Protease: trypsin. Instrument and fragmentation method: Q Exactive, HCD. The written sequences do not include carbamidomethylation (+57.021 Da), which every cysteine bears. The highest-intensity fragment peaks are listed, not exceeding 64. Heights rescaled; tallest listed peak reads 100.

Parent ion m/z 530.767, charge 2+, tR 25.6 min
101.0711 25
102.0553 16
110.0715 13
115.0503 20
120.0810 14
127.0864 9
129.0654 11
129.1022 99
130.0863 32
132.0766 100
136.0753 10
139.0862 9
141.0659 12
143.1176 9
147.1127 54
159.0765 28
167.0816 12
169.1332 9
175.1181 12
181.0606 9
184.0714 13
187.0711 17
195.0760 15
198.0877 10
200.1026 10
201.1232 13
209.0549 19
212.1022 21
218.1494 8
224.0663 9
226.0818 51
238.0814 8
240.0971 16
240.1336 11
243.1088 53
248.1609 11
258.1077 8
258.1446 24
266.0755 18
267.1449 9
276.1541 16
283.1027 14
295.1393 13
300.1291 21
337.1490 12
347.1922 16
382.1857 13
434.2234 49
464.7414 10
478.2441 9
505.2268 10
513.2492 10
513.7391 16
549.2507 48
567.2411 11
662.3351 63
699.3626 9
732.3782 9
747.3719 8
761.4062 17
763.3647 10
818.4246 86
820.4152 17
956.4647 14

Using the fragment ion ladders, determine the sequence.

Neutral mass 1059.519 Da (precursor m/z 530.767, 2+).

Reading from the C-terminal end, the y series starts at water plus a proton (19.018):
y1 147.1127: +128.0949 = K
y2 276.1541: +129.0414 = E
y3 347.1922: +71.0381 = A
y4 434.2234: +87.0312 = S
y5 549.2507: +115.0273 = D
y6 662.3351: +113.0844 = L/I
y7 761.4062: +99.0711 = V
y8 818.4246: +57.0184 = G
The whole peptide (MH+) lies 242.10 above the last y ion, matching tentatively N + Q, order unknown

Starting from a proton (1.007), the b series reads from the N-terminus:
b2 243.1088: +242.1015 = tentatively N + Q, order unknown
b3 300.1291: +57.0203 = G

Combined: [242.1015 Da]GVLDSAEK. These steps give only the mass of each gap. L is written for L/I.

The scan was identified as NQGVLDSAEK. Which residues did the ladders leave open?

NQ weighs 242.102, for the gap of 242.1015.
Whole peptide: calculated 1059.520 Da, measured 1059.519.

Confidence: 99%
Assigned peaks:
| m/z | ion |
|---|---|
| 101.0711 | Q immonium |
| 102.0553 | E immonium |
| 129.1022 | y1-H2O |
| 130.0863 | y1-NH3 |
| 141.0659 | internal-SA-H2O |
| 147.1127 | y1 |
| 159.0765 | internal-SA |
| 226.0818 | b2-NH3 |
| 243.1088 | b2 |
| 258.1446 | y2-H2O |
| 276.1541 | y2 |
| 283.1027 | b3-NH3 |
| 300.1291 | b3 |
| 347.1922 | y3 |
| 434.2234 | y4 |
| 464.7414 | y9-H2O^2 |
| 549.2507 | y5 |
| 662.3351 | y6 |
| 761.4062 | y7 |
| 818.4246 | y8 |